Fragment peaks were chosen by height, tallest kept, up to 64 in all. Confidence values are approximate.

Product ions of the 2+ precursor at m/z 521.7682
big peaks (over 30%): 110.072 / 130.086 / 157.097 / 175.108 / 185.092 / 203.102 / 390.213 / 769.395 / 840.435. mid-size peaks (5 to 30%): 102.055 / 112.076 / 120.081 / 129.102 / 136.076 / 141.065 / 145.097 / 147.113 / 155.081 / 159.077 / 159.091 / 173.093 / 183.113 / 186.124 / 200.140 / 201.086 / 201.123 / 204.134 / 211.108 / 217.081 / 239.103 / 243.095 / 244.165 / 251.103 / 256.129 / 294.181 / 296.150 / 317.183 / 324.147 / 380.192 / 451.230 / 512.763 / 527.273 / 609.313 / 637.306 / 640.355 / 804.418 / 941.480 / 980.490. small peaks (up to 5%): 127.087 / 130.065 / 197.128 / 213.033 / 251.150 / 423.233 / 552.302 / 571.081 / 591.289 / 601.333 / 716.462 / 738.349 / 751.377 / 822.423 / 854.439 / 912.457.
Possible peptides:
1) TTAELHWGK [99%]
Formula: C47H71N13O14
Calculated mass: 1041.5243 Da
Precursor mass error: -2.4 ppm
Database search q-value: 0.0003
From protein: Titin isoform X1 (ttn.1, A0AC58GHJ4)
Residues: 15010-15018
Organism: Danio rerio
Matched peaks:
ion	m/z
immonium E	102.055
immonium H	110.072
y1-H2O	129.102
y1-NH3	130.086
int(TA-CO)	145.097
y1	147.113
int(TA-H2O)	155.081
immonium W	159.091
int(TA)	173.093
a2	175.108
b2-H2O	185.092
y2-H2O	186.124
int(AE)	201.086
b2	203.102
y2	204.134
int(LH)	251.150
b3-H2O	256.129
int(HW-CO)	296.150
int(HW)	324.147
int(ELH)	380.192
y3	390.213
int(AELH)	451.230
p-H2O++	512.763
y4	527.273
y5	640.355
y6	769.395
y7-H2O	822.423
y7	840.435
y8	941.480

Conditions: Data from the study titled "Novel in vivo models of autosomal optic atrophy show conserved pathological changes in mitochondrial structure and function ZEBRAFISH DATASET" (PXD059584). The sample material stems from Danio rerio. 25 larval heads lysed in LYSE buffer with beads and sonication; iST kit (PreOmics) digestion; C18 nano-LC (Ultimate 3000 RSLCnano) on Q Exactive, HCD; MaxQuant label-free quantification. The digestion used trypsin. Instrument: Q Exactive. Fragment peaks have been charge-reduced to 1+ wherever their charge could be determined.